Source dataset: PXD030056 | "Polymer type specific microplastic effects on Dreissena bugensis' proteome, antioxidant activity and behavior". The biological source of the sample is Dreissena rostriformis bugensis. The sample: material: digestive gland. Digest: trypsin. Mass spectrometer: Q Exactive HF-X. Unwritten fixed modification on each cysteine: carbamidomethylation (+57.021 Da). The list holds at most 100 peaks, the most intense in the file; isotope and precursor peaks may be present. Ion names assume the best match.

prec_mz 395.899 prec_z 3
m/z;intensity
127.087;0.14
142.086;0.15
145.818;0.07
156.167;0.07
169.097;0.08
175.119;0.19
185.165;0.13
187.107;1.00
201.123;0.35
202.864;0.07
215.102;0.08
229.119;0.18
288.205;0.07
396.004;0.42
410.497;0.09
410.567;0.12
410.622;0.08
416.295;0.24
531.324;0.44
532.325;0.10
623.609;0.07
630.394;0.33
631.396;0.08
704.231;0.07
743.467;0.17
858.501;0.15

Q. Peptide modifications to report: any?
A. Nope.

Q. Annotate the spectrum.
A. 175.119 (y1) | 288.205 (y2) | 416.295 (y3) | 531.324 (y4) | 630.394 (y5) | 743.467 (y6) | 858.501 (y7) | 215.102 (b2) | 187.107 (a2) | 201.123 (int LD-CO) | 229.119 (int LD) | 532.325 (y4 isotope) | 631.396 (y5 isotope)

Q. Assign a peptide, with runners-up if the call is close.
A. DVLDLVDKLR
P(correct): 0.99

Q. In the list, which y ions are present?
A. y1, y2, y3, y4, y5, y6 and y7.

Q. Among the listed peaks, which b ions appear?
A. b2.

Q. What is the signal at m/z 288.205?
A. The peak at m/z 288.205 comes from y2, that is, the last 2 residues (LR), charge 1+.

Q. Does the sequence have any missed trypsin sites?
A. 1 altogether: after K8.